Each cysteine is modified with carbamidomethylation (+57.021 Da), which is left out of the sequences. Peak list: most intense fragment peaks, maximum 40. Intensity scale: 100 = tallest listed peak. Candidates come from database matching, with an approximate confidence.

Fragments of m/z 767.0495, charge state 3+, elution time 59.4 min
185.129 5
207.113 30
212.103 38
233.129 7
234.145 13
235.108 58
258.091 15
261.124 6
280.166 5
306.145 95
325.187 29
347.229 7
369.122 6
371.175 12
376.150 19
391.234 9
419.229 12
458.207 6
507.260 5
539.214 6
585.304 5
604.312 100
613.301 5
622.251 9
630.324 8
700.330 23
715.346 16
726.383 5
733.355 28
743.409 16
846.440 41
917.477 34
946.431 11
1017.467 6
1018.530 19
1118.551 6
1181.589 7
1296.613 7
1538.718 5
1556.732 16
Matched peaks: 234.145 y2, 347.229 y3, 507.260 y4, 604.312 y5, 733.355 y6, 846.440 y7, 917.477 y8, 1018.530 y9, 1181.589 y10, 1296.613 y11, 1556.732 y13, 235.108 b2, 306.145 b3, 419.229 b4, 630.324 b6, 743.409 b7, 1118.551 b10, 715.346 y6-18, 1538.718 y13-18, 613.301 b6-17, 726.383 b7-17, 207.113 a2, 391.234 a4, 185.129 int AL, 212.103 int PN, 233.129 int PY-28, 258.091 int PC, 261.124 int PY, 325.187 int LPN, 371.175 int PCI, 376.150 int PYD, 458.207 int PCIS, 539.214 int PYDY, 585.304 int PNLPY, 700.330 int PNLPYD
First choice: AYALPNLPYDYTALEPCISK
Confidence: very strong
Alternative assignments: -
Chemical formula: C106H159N23O32S | Monoisotopic mass: 2298.1242 Da | Cleavages seen: 15 of 19 | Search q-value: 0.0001 | Species: Synechocystis sp.

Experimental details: This sample is of Synechocystis sp. PCC 6803 substr. GT-I origin. The proteins had been digested by trypsin. Setup: Q Exactive HF, HCD.